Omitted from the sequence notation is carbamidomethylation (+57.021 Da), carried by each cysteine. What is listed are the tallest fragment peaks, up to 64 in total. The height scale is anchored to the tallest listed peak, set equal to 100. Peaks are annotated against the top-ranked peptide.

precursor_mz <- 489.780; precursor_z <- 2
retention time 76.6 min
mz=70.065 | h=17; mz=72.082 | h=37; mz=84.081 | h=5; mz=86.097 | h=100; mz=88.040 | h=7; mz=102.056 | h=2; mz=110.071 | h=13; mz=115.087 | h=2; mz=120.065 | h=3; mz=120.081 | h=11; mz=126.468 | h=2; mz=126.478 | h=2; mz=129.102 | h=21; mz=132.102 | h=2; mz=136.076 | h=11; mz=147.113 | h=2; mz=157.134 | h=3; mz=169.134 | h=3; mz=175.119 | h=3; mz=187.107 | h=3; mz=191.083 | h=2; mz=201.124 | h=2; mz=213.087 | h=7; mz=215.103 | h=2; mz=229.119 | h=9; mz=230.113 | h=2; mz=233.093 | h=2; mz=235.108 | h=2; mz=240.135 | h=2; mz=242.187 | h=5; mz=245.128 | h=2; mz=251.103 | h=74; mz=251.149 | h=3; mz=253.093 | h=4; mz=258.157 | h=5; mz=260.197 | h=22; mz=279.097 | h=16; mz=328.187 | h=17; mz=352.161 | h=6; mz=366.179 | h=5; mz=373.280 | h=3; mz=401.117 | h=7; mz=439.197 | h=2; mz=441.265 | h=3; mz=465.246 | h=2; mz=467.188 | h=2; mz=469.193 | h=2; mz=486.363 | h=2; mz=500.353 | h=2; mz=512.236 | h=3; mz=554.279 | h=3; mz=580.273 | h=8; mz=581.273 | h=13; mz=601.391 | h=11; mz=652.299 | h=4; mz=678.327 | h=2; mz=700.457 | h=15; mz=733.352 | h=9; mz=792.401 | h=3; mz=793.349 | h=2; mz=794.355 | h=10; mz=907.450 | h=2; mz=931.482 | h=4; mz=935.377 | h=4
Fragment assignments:
mz,ion
86.097,imm. L/I
251.103,a2
72.082,imm. V
260.197,y2
328.187,internal VDL
279.097,b2
700.457,y6
136.076,imm. Y
601.391,y5
229.119,internal DL
88.040,a1
242.187,y2-18
84.081,imm. K-17
373.280,y3
187.107,internal VD-28
486.363,y4
215.103,internal VD
132.102,y1
201.124,internal DL-28
Sequence: DYVDLIKL, firm
Modifications: none
Elemental formula: C46H75N9O14
Share of listed intensity explained: 62%
Bonds covered: 6 of 7
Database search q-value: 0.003
Measured neutral mass: 977.545 Da
Specificity: one end was not made by the enzyme

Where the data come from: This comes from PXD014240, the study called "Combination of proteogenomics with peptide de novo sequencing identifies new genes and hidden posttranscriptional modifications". The biological material was derived from Sordaria macrospora. Proteogenomics study refining the genome annotation of the model fungus Sordaria macrospora by combining database searches, six-frame translation and de novo peptide sequencing. Wild-type mycelium was grown in different media (BMM, CM, SWG) and for different times (2 to 7 days) to cover developmental and physiological states, including detection of A-to-I RNA editing events. Recorded for this sample: strain: R19027 (wild type); genotype: wild type; genome: PRJNA391581; material: mycelium; time: 7 days; medium: BMM liquid medium; method: trypsin digestion, pH 8. Peptides were generated by digestion with trypsin.